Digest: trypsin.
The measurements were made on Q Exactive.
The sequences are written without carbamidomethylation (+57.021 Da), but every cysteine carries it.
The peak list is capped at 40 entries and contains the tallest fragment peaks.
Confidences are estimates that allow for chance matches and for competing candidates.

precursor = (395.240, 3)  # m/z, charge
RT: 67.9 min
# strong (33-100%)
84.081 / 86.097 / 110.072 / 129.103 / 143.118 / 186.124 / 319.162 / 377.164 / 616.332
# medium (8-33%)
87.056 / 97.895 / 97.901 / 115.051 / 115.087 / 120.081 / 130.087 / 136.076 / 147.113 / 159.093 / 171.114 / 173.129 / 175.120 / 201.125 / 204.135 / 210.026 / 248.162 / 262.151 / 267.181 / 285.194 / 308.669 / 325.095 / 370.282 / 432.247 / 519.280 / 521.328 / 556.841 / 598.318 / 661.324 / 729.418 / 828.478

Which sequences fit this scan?
AVGKVLPSLN(deam)GK
Certainty: confident, 99%

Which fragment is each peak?
y1 at 147.113, y2 at 204.135, y3 at 319.162, y4 at 432.247, y5 at 519.280, y6 at 616.332, y6^2+ at 308.669, y7 at 729.418, y8 at 828.478, y11^2+ at 556.841, b2 at 171.114, y1-H2O at 129.103, y1-NH3 at 130.087, y2-H2O at 186.124, y6-H2O at 598.318, a2 at 143.118, int. SL-CO at 173.129, int. SL at 201.125, int. VGK at 285.194, imm(K-NH3) at 84.081, imm(L/I) at 86.097